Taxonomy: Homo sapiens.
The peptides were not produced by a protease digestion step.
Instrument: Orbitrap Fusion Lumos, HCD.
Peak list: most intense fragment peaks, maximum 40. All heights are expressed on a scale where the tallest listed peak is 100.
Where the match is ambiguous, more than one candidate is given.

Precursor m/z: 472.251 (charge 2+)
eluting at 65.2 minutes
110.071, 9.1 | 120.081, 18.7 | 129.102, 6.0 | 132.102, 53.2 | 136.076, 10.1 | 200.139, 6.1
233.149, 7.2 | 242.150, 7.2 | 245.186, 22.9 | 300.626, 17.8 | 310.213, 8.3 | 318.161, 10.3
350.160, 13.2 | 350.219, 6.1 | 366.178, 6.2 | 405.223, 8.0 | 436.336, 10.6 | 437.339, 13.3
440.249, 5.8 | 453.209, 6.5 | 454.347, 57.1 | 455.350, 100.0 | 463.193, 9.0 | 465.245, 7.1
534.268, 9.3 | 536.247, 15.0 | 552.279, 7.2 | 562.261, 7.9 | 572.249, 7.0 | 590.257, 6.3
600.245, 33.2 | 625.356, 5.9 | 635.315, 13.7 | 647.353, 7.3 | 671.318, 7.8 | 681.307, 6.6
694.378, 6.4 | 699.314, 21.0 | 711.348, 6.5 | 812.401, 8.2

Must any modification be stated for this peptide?
Yes, record oxidation on M1.

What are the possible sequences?
M(ox)SDLHVLL
Match probability: 0.99

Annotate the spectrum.
132.102 is y(1), 600.245 is b(5), 245.186 is y(2), 699.314 is b(6), 300.626 is b(5)^2, 536.247 is b(5)-64, 635.315 is b(6)-64, 350.160 is b(6)^2, 110.071 is immonium H, 812.401 is b(7), 671.318 is a(6), 465.245 is internal DLHV, 572.249 is a(5), 681.307 is b(6)-18, 453.209 is internal SDLH, 366.178 is internal DLH, 350.219 is internal LHV, 440.249 is precursor-64^2